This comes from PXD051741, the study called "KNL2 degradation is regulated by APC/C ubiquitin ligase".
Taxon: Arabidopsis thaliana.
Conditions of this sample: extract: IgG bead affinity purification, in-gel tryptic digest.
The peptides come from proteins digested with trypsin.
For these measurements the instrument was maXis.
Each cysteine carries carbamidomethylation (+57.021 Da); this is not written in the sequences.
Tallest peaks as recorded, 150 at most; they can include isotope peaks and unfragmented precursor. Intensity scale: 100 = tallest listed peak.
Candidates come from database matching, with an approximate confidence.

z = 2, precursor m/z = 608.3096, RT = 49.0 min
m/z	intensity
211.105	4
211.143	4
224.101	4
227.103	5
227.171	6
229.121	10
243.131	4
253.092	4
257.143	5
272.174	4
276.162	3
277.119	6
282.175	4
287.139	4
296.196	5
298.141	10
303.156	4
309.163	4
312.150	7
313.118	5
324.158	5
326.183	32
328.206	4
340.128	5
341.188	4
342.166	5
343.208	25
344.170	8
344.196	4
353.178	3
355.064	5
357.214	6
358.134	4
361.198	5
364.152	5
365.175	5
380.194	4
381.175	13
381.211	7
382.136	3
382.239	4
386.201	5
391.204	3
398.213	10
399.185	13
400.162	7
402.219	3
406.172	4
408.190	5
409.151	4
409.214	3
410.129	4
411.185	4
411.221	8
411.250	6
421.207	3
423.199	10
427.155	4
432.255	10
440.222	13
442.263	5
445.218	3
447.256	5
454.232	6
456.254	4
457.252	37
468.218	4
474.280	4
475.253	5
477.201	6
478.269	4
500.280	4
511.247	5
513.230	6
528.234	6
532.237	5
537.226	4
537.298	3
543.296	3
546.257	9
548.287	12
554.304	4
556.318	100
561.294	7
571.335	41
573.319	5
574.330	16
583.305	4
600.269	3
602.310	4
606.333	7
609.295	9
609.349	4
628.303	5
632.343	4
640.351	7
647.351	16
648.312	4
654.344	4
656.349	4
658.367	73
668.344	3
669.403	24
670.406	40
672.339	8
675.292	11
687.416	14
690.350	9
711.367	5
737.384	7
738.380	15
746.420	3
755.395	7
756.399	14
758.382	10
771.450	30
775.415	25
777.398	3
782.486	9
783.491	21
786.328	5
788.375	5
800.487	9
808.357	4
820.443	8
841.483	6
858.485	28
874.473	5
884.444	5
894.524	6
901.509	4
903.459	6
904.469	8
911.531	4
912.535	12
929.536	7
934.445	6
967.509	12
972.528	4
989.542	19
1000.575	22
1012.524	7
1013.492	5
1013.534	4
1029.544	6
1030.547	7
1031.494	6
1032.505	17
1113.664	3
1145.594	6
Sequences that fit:
  DAGNSLSPLWR	0.99
PTMs: none | Molecular formula: C53H82N16O17 | Calculated mass: 1214.6044 Da | Precursor error: +0.2 ppm | Matched intensity: 21% | Backbone bonds with an ion: 8 of 10 | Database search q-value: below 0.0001 | Observed mass: 1214.605 Da | Order taken from the database: D1-A2, W10-R11
Annotation: y2 361.198 | y3 474.280 | y4 571.335 | y5 658.367 | y6 771.450 | y7 858.485 | y8 972.528 | y9 1029.544 | b4 358.134 | y2-NH3 344.170 | y3-NH3 457.252 | y4-NH3 554.304 | y5-H2O 640.351 | y9-NH3 1012.524 | b4-H2O 340.128 | b5-H2O 427.155 | y9-NH3 isotope 1013.534 | y9 isotope 1030.547